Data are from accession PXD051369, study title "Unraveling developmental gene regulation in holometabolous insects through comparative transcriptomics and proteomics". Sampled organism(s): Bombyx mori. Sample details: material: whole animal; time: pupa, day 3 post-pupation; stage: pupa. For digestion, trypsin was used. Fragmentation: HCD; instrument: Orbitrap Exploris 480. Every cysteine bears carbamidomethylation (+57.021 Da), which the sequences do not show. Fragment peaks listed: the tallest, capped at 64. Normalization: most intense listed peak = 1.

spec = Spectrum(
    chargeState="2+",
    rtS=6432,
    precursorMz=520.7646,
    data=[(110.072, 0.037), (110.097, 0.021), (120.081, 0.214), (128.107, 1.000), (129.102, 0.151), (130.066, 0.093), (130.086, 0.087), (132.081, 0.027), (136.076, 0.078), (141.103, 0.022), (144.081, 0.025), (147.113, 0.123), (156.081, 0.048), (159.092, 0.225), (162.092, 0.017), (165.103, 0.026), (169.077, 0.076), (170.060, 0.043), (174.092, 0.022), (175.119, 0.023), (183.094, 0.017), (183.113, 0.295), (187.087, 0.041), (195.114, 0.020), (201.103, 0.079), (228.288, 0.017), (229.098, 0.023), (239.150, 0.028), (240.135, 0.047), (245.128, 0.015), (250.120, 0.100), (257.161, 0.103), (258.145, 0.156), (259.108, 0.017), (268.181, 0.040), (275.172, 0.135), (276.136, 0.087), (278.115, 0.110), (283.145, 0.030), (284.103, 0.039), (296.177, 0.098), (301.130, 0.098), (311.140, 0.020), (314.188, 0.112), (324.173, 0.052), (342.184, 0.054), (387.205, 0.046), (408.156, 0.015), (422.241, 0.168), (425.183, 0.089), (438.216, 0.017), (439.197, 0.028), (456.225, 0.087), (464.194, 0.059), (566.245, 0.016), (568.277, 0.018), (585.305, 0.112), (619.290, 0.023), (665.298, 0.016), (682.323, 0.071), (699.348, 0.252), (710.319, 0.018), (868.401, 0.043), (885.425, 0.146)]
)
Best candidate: MLPNYM[Oxidation]KK (0.90)
Chemical formula: C46H77N11O12S2
Calculated monoisotopic mass: 1039.5195 Da
Error: -4.6 ppm
Share of listed intensity explained: 27%
Cleavages seen: 5 of 7
Residues the ladder does not order: M1-L2, M6-K7
Assigned peaks: 129.102 [y1-H2O], 130.086 [y1-NH3], 136.076 [Y immonium], 147.113 [y1], 245.128 [b2], 314.188 [a3], 324.173 [b3-H2O], 342.184 [b3], 422.241 [y3], 438.216 [b4-H2O], 439.197 [b4-NH3], 456.225 [b4], 568.277 [y4-NH3], 585.305 [y4], 619.290 [b5], 682.323 [y5-NH3], 699.348 [y5]